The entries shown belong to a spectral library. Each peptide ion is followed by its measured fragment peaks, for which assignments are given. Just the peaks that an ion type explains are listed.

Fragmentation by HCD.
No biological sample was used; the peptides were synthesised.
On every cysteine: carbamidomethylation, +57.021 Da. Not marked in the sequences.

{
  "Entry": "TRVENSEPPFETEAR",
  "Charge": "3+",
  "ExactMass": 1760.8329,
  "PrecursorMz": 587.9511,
  "msms": [[246.156, 2, "y2"], [335.169, 2, "b6-H2O^2"], [399.690, 4, "b7-H2O^2"], [400.186, 3, "b7-NH3^2"], [408.697, 4, "b7^2"], [425.208, 4, "y7^2"], [448.218, 2, "b8-H2O^2"], [448.716, 2, "b8-H2O^2 M+1"], [457.221, 3, "b8^2"], [473.734, 100, "y8^2"], [476.248, 3, "y4"], [581.952, 5, "precursor-H2O^3"], [582.293, 16, "b5-H2O"], [600.305, 4, "b5"], [605.288, 3, "y5"], [669.327, 2, "b6-H2O"], [687.342, 5, "b6"], [752.357, 3, "y6"], [788.392, 2, "a7"], [816.384, 48, "b7"], [849.409, 13, "y7"], [946.463, 13, "y8"]]
}
Confidence: high